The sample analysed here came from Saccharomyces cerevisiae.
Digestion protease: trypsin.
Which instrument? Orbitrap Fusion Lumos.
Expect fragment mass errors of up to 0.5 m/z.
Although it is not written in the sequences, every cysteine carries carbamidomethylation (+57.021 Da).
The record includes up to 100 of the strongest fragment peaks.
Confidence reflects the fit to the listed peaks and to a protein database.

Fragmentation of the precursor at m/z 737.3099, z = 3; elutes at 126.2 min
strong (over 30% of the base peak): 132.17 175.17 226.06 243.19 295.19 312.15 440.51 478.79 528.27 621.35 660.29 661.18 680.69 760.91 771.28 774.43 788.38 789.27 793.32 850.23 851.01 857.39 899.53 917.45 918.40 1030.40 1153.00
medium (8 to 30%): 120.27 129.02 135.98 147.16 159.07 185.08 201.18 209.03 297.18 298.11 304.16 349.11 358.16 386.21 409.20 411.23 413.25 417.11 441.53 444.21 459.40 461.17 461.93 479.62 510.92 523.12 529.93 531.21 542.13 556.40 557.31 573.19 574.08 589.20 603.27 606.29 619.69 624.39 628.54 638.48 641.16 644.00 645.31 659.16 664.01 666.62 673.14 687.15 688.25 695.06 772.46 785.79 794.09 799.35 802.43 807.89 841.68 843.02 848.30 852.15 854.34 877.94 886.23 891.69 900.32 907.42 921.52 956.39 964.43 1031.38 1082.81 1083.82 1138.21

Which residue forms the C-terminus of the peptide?
Residue: arginine (R).

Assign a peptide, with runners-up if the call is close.
NQS[Phospho]VEDLS[Phospho]FLEQGYQHR
Confidence: very strong, 99%

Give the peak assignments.
imm(Y)	135.98
y1	175.17
b2-NH3	226.06
b2	243.19
y2	312.15
b4-H3PO4	411.23
y7++	459.40
y4	603.27
y5	660.29
y6	788.38
y6 M+1	789.27
y13-H3PO4++	802.43
b7-H2O	848.30
y7	917.45
y7 M+1	918.40
y8	1030.40
y8 M+1	1031.38

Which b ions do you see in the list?
b2.

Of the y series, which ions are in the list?
y1, y2, y4, y5, y6, y7 and y8.

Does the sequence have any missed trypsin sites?
Zero missed sites.